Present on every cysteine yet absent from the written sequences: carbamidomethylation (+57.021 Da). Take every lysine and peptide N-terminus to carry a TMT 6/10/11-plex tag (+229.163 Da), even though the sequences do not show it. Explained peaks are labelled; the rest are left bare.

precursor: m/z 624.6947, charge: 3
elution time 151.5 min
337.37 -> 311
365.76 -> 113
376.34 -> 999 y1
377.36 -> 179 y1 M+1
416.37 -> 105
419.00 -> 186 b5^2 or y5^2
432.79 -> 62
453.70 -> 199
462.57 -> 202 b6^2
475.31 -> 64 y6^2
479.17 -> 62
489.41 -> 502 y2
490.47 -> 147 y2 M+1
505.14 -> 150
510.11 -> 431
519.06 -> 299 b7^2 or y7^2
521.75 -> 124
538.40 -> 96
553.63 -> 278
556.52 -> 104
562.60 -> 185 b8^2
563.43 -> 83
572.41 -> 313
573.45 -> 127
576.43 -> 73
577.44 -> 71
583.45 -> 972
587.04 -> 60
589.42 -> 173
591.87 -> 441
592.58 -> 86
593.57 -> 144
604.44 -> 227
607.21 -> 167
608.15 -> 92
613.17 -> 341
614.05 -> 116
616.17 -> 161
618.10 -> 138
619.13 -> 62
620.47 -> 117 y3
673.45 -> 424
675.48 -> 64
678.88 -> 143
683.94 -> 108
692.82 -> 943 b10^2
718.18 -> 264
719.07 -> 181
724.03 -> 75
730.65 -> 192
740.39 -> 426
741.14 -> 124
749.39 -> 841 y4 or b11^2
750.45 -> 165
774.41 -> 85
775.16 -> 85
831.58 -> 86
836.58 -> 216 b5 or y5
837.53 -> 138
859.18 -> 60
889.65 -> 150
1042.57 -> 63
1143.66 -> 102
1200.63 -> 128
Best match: VHELQSLSEMLK
Conf.: very strong
Elemental formula: C77[13C]8H144N18[15N]2O24S; Precursor mass error: +1.6 ppm; Matched intensity: 35%; Bonds covered: 5 of 11; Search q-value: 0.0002

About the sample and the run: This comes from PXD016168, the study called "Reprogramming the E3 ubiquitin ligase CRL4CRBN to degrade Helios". Species: Homo sapiens. Conditions of this sample: run type: fraction series; strain: Jurkat; material: cells; health: T-cell acute lymphoblastic leukemia cell line; time: 4 hours; tmt channels: vehicle (DMSO) x3, ALV1 1 µM, ALV2 1 µM; fraction: 16. Digestion: trypsin. Note that the data were acquired on Orbitrap Fusion Lumos with CID fragmentation. Fragment m/z values are accurate only to about 0.5.